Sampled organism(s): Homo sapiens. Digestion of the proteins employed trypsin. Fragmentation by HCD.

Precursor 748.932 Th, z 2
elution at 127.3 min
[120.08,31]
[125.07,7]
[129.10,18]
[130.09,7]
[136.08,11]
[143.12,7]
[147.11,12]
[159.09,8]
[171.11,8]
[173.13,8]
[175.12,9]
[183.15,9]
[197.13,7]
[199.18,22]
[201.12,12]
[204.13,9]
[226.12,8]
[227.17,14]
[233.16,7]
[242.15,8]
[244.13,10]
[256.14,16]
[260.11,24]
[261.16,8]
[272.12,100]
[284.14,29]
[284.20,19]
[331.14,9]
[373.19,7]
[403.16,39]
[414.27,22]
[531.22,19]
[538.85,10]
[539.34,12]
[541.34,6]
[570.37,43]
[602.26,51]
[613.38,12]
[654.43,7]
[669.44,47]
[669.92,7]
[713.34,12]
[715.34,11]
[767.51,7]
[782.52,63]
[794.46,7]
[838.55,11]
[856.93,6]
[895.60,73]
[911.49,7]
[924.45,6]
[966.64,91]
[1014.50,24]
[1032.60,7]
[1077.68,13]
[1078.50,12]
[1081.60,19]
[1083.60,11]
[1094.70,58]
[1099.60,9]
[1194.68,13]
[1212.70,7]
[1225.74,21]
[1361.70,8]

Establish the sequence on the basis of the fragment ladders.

Since the precursor at m/z 748.932 has charge 2+, its neutral mass is 1495.849 Da.

y ladder, read from the C-terminal end, beginning with water plus a proton (19.018):
y1 147.11: +128.09 = K
y2 204.13: +57.02 = G
y4 414.27: +210.14 = perhaps L/I + P (order unknown)
y5 570.37: +156.10 = R
y6 669.44: +99.07 = V
y7 782.52: +113.08 = L/I
y8 895.60: +113.08 = L/I
y9 966.64: +71.04 = A
y10 1094.70: +128.06 = Q
y11 1225.74: +131.04 = M
From the final y ion to the full peptide (MH+): 271.12 = perhaps D + R (order unknown)

The b-ion series, read from the N-terminus, with a start of 1.007 (one proton):
b2 272.12: +271.11 = perhaps D + R (order unknown)
b3 403.16: +131.04 = M
b4 531.22: +128.06 = Q
b5 602.26: +71.04 = A
b6 715.34: +113.08 = L/I
b(n) 1083.60: +368.26 = a gap of unknown composition

These steps get as far as [271.11 Da]MQALLVR[210.14 Da]GK, leaving the gaps open. Read L as L or I.

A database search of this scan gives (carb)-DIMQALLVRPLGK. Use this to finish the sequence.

The gap of 271.11 is (carb)-DI, calculated 271.117.
The gap of 210.14 is PL, calculated 210.137.
Its calculated mass is 1495.854 Da, and the precursor gives 1495.849.

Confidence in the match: confident
Ion assignments:
147.11 y1
204.13 y2
414.27 y4
570.37 y5
669.44 y6
782.52 y7
895.60 y8
966.64 y9
1094.70 y10
1225.74 y11
613.38 y11^2
669.92 y12^2
272.12 b2
403.16 b3
531.22 b4
602.26 b5
715.34 b6
1083.60 b9
129.10 y1-18
130.09 y1-17
1077.68 y10-17
539.34 y10-17^2
244.13 a2
143.12 internal LG-28
171.11 internal LG
199.18 internal LL-28
227.17 internal LL
260.11 internal MQ
331.14 internal MQA
373.19 internal IMQ